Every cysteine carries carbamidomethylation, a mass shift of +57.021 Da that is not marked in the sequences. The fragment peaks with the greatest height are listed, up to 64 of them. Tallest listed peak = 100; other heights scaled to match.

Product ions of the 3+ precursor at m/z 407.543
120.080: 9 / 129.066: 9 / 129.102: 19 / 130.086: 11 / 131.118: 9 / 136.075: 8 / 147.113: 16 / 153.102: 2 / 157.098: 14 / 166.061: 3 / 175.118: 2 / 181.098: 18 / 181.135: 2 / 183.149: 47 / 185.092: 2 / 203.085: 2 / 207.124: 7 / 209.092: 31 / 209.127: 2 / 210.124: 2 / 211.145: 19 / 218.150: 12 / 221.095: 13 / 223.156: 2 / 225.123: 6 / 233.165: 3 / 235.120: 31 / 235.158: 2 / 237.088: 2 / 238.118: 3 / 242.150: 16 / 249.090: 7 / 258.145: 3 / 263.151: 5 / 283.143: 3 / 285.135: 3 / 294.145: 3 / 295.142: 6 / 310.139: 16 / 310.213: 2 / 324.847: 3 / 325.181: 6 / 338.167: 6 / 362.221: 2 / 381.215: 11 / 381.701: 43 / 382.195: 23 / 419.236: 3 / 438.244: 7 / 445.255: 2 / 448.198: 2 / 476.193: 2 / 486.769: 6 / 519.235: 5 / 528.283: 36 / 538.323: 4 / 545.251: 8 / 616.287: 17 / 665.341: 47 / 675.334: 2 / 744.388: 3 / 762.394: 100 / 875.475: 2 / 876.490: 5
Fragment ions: 147.11 = y1 +K, 218.15 = y2 +A, 381.22 = y3 +Y, 528.28 = y4 +F, 665.34 = y5 +H, 762.39 = y6 +P, 381.70 = y6²⁺, 875.48 = y7 +L, 438.24 = y7²⁺, 486.77 = y8²⁺ +P, 324.85 = y8³⁺, 249.09 = b2 +M[Oxidation]T, 129.10 = y1-H2O, 130.09 = y1-NH3, 185.09 = b2-CH4SO, 675.33 = b6-H2O, 338.17 = b6-H2O²⁺, 221.10 = a2, 183.15 = internal-PL-CO, 207.12 = internal-PH-CO, 211.15 = internal-PL, 235.12 = internal-PH, 285.14 = internal-HF, 445.26 = internal-PLPH, 448.20 = internal-HFY, 519.24 = internal-HFYA, 545.25 = internal-PHFY, 616.29 = internal-PHFYA, 120.08 = imm(F), 136.08 = imm(Y)
ID: M[Oxidation]TPLPHFYAK
Assignment confidence: 99%
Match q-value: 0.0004 | Neutral mass: 1219.607 Da | Specificity: one end was not made by the enzyme | Order taken from the database: M1-T2

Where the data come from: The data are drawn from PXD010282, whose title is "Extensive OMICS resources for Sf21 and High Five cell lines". The study covers Spodoptera frugiperda and Trichoplusia ni. The sample: strain: High Five; material: cells; extract: tryptic peptides, high pH reversed-phase prefractionated; method: MaxQuant Andromeda peak list, HCD FTMS. Digestion enzyme: trypsin. Peaks come from MaxQuant's processed lists, in which most multiply charged fragments are given as 1+.